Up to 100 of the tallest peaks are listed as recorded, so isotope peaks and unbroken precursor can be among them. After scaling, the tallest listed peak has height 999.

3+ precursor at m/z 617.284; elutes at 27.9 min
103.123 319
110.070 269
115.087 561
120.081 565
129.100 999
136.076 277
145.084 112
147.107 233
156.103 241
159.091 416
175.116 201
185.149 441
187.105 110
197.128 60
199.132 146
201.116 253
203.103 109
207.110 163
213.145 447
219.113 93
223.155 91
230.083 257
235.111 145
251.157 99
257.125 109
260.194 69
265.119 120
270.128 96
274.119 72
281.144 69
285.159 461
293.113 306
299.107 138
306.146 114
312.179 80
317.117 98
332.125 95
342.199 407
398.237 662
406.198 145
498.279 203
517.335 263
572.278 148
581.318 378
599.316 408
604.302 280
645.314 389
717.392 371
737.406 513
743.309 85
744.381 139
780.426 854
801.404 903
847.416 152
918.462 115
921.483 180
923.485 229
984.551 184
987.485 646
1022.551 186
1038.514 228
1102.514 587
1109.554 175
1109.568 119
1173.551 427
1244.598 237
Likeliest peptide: AANDSFAAN(+0.98)WGVM(+15.99)VSHR (99%)
Modifications: deamidation on N9 and oxidation on M13 | Backbone bonds with an ion: 10 of 16 | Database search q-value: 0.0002 | Neutral mass: 1848.830 Da | Order not shown by the fragments: A1-N3, D4-F6, V14-S15, H16-R17
Labelled peaks:
110.070  H immonium
115.087  a2
120.081  F immonium
159.091  W immonium
257.125  b3
306.146  int(SFA)
312.179  y2
498.279  y4
581.318  y5-CH4SO
645.314  y5
737.406  y7-CH4SO
744.381  y6
801.404  y7
923.485  y8-CH4SO
987.485  y8
1038.514  y9-CH4SO
1102.514  y9
1109.554  y10-CH4SO
1173.551  y10
1244.598  y11

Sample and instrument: Digestion protease: trypsin.